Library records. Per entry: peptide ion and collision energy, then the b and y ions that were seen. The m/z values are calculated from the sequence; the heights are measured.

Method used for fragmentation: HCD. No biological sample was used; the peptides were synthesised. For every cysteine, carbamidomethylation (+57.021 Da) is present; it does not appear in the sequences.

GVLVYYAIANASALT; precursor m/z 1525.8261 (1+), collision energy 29
  1406.768 / 50 [b(14)]
  1293.684 / 70 [b(13)]
  1222.647 / 100 [b(12)]
  1135.615 / 910 [b(11)]
  1064.578 / 140 [b(10)]
  950.535 / 430 [b(9)]
  879.497 / 590 [b(8)]
  766.413 / 1000 [b(7)]
  760.420 / 60 [y(8)]
  695.376 / 350 [b(6)]
  532.313 / 190 [b(5)]
  369.250 / 230 [b(4)]
  270.181 / 170 [b(3)]

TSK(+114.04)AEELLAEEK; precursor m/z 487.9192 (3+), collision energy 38
  1031.526 / 40 [y(9)]
  960.488 / 20 [y(8)]
  873.431 / 70 [b(7)]
  831.446 / 70 [y(7)]
  760.347 / 140 [b(6)]
  702.403 / 170 [y(6)]
  631.305 / 90 [b(5)]
  589.319 / 670 [y(5)]
  502.262 / 80 [b(4)]
  476.235 / 1000 [y(4)]
  431.225 / 90 [b(3)]
  405.198 / 220 [y(3)]
  295.163 / 30 [y(5)^2]
  276.155 / 490 [y(2)]
  189.087 / 100 [b(2)]
  147.113 / 260 [y(1)]

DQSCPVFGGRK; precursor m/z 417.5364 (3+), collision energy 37
  760.446 / 450 [y(7)]
  663.394 / 210 [y(6)]
  564.325 / 1000 [y(5)]
  491.155 / 40 [b(4)]
  460.742 / 20 [y(8)^2]
  417.257 / 540 [y(4)]
  380.727 / 170 [y(7)^2]
  360.235 / 40 [y(3)]
  332.200 / 20 [y(6)^2]
  331.125 / 60 [b(3)]
  282.666 / 80 [y(5)^2]
  244.093 / 250 [b(2)]
  209.132 / 30 [y(4)^2]
  147.113 / 30 [y(1)]

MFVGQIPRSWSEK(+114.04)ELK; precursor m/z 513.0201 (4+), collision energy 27
  885.979 / 80 [y(14)^2]
  836.444 / 1000 [y(13)^2]
  807.934 / 250 [y(12)^2]
  760.420 / 40 [y(5)]
  743.904 / 260 [y(11)^2]
  687.362 / 700 [y(10)^2]
  676.349 / 30 [b(6)]
  640.011 / 60 [y(15)^3]
  631.377 / 100 [y(4)]
  590.988 / 130 [y(14)^3]
  563.265 / 30 [b(5)]
  557.965 / 30 [y(13)^3]
  389.239 / 20 [y(3)]
  378.185 / 30 [b(3)]
  279.116 / 260 [b(2)]
  260.197 / 100 [y(2)]
  147.113 / 140 [y(1)]

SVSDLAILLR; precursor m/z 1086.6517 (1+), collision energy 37
  900.551 / 20 [y(8)]
  813.519 / 60 [y(7)]
  799.456 / 20 [b(8)]
  698.492 / 1000 [y(6)]
  686.372 / 110 [b(7)]
  585.408 / 70 [y(5)]
  573.288 / 320 [b(6)]
  514.371 / 70 [y(4)]
  502.251 / 190 [b(5)]
  401.287 / 110 [y(3)]
  389.167 / 340 [b(4)]
  288.203 / 100 [y(2)]
  274.140 / 40 [b(3)]
  187.108 / 190 [b(2)]
  175.119 / 590 [y(1)]

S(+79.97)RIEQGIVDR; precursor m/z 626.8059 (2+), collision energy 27
  1078.493 / 240 [b(9)]
  929.505 / 280 [y(8)]
  816.421 / 130 [y(7)]
  687.378 / 210 [y(6)]
  566.233 / 90 [b(4)]
  559.320 / 90 [y(5)]
  543.307 / 1000 [y(9)^2]
  389.214 / 110 [y(3)]
  324.107 / 50 [b(2)]
  175.119 / 850 [y(1)]

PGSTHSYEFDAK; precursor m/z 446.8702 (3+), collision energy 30
  1121.453 / 30 [b(10)]
  859.358 / 460 [b(8)]
  772.351 / 140 [y(6)]
  730.315 / 30 [b(7)]
  621.275 / 390 [y(11)^2]
  609.288 / 200 [y(5)]
  592.765 / 30 [y(10)^2]
  567.252 / 90 [b(6)]
  561.230 / 240 [b(10)^2]
  549.249 / 160 [y(9)^2]
  503.717 / 80 [b(9)^2]
  498.725 / 150 [y(8)^2]
  480.245 / 220 [y(4)]
  430.183 / 400 [b(8)^2]
  365.661 / 50 [b(7)^2]
  343.161 / 70 [b(4)]
  333.177 / 120 [y(3)]
  284.130 / 240 [b(6)^2]
  242.114 / 70 [b(3)]
  240.614 / 290 [b(5)^2]
  218.150 / 1000 [y(2)]
  155.081 / 110 [b(2)]
  147.113 / 520 [y(1)]

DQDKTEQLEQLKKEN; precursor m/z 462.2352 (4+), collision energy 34
  888.479 / 50 [y(7)]
  759.436 / 70 [y(6)]
  680.359 / 140 [y(11)^2]
  631.377 / 100 [y(5)]
  629.836 / 50 [y(10)^2]
  577.635 / 20 [y(14)^3]
  571.960 / 290 [b(14)^3]
  565.314 / 130 [y(9)^2]
  534.949 / 150 [y(13)^3]
  528.946 / 60 [b(13)^3]
  518.293 / 190 [y(4)]
  501.285 / 400 [y(8)^2]
  496.607 / 90 [y(12)^3]
  444.743 / 200 [y(7)^2]
  390.198 / 190 [y(3)]
  380.222 / 110 [y(6)^2]
  377.212 / 20 [y(9)^3]
  359.156 / 70 [b(6)^2]
  359.120 / 20 [b(3)]
  334.526 / 20 [y(8)^3]
  316.192 / 30 [y(5)^2]
  262.103 / 30 [y(2)]
  244.093 / 280 [b(2)]
  133.061 / 1000 [y(1)]

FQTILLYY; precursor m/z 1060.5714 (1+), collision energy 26
  879.497 / 330 [b(7)]
  785.444 / 33 [y(6)]
  716.434 / 681 [b(6)]
  684.397 / 55 [y(5)]
  603.350 / 1000 [b(5)]
  571.313 / 99 [y(4)]
  490.266 / 615 [b(4)]
  458.229 / 44 [y(3)]
  377.182 / 472 [b(3)]
  345.145 / 264 [y(2)]
  276.134 / 450 [b(2)]

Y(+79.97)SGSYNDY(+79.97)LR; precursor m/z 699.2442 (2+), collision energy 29
  1154.451 / 80 [y(9)]
  1067.419 / 840 [y(8)]
  1010.398 / 440 [y(7)]
  923.366 / 800 [y(6)]
  760.303 / 1000 [y(5)]
  646.260 / 480 [y(4)]
  577.729 / 190 [y(9)^2]
  531.233 / 340 [y(3)]
  475.122 / 60 [b(4)]
  462.187 / 160 [y(6)^2]
  331.069 / 310 [b(2)]
  288.203 / 60 [y(2)]
  175.119 / 300 [y(1)]

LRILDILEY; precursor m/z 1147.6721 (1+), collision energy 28
  966.598 / 440 [b(8)]
  837.556 / 90 [b(7)]
  724.472 / 110 [b(6)]
  611.388 / 1000 [b(5)]
  496.361 / 70 [b(4)]
  383.277 / 30 [b(3)]
  270.192 / 50 [b(2)]

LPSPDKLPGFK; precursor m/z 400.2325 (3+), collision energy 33
  988.546 / 30 [y(9)]
  901.514 / 140 [y(8)]
  804.461 / 120 [y(7)]
  689.434 / 100 [y(6)]
  638.351 / 50 [b(6)]
  561.340 / 130 [y(5)]
  510.256 / 20 [b(5)]
  494.777 / 120 [y(9)^2]
  451.261 / 290 [y(8)^2]
  448.255 / 1000 [y(4)]
  351.203 / 160 [y(3)]
  319.679 / 40 [b(6)^2]
  298.176 / 20 [b(3)]
  294.181 / 150 [y(2)]
  224.631 / 120 [y(4)^2]
  211.144 / 70 [b(2)]
  147.113 / 200 [y(1)]

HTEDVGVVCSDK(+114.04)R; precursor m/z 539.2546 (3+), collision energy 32
  878.415 / 360 [y(6)]
  837.410 / 170 [b(8)]
  779.346 / 1000 [y(5)]
  738.342 / 590 [b(7)]
  721.322 / 70 [b(12)^2]
  639.273 / 760 [b(6)]
  619.316 / 420 [y(4)]
  582.252 / 90 [b(5)]
  532.284 / 140 [y(3)]
  483.183 / 120 [b(4)]
  439.711 / 50 [y(6)^2]
  417.257 / 390 [y(2)]
  390.177 / 140 [y(5)^2]
  368.156 / 30 [b(3)]
  320.140 / 30 [b(6)^2]
  239.114 / 70 [b(2)]
  175.119 / 100 [y(1)]

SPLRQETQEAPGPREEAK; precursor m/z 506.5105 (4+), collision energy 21
  940.485 / 20 [b(8)]
  903.442 / 20 [b(16)^2]
  812.426 / 50 [b(7)]
  785.379 / 30 [y(14)^2]
  721.350 / 40 [y(13)^2]
  711.378 / 80 [b(6)]
  656.828 / 310 [y(12)^2]
  647.823 / 20 [b(12)^2]
  646.001 / 200 [y(17)^3]
  613.650 / 1000 [y(16)^3]
  606.304 / 660 [y(11)^2]
  602.631 / 160 [b(16)^3]
  582.336 / 10 [b(5)]
  575.955 / 280 [y(15)^3]
  570.786 / 170 [b(10)^2]
  542.275 / 610 [y(10)^2]
  535.267 / 170 [b(9)^2]
  477.754 / 280 [y(9)^2]
  470.746 / 210 [b(8)^2]
  454.277 / 30 [b(4)]
  442.235 / 250 [y(8)^2]
  438.221 / 100 [y(12)^3]
  406.717 / 380 [b(7)^2]
  404.539 / 90 [y(11)^3]
  393.709 / 20 [y(7)^2]
  356.193 / 240 [b(6)^2]
  298.176 / 40 [b(3)]
  295.159 / 10 [y(8)^3]
  291.672 / 60 [b(5)^2]
  227.642 / 50 [b(4)^2]
  218.150 / 210 [y(2)]
  185.092 / 150 [b(2)]
  147.113 / 50 [y(1)]